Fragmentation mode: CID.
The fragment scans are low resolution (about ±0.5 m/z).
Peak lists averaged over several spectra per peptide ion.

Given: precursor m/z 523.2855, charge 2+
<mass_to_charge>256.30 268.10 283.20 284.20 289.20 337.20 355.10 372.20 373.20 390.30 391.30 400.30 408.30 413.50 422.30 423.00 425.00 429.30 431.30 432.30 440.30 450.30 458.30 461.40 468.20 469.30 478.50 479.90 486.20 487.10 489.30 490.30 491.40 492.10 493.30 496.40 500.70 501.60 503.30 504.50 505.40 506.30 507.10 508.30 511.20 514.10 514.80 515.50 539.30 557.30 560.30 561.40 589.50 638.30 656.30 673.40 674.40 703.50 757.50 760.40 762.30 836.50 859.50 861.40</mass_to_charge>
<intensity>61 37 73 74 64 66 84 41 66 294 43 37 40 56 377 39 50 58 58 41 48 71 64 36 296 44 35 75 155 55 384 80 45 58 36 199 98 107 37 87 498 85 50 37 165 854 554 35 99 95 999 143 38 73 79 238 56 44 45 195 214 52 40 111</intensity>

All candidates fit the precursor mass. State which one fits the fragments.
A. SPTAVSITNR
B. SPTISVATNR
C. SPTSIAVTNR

Option C, SPTSIAVTNR. The b and y ions that match come to 9 for A, 11 for B and 15 for C.

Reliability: very strong
Peak annotations:
289.20,y2
390.30,y3
489.30,y4
560.30,y5
673.40,y6
760.40,y7
861.40,y8
486.20,b5
557.30,b6
656.30,b7
757.50,b8
422.30,y8-H2O(2+)
268.10,b3-H2O
355.10,b4-H2O
468.20,b5-H2O
539.30,b6-H2O
638.30,b7-H2O
514.10,prec-H2O(2+)
391.30,y3 M+1
469.30,b5-H2O M+1
487.10,b5 M+1
490.30,y4 M+1
561.40,y5 M+1
674.40,y6 M+1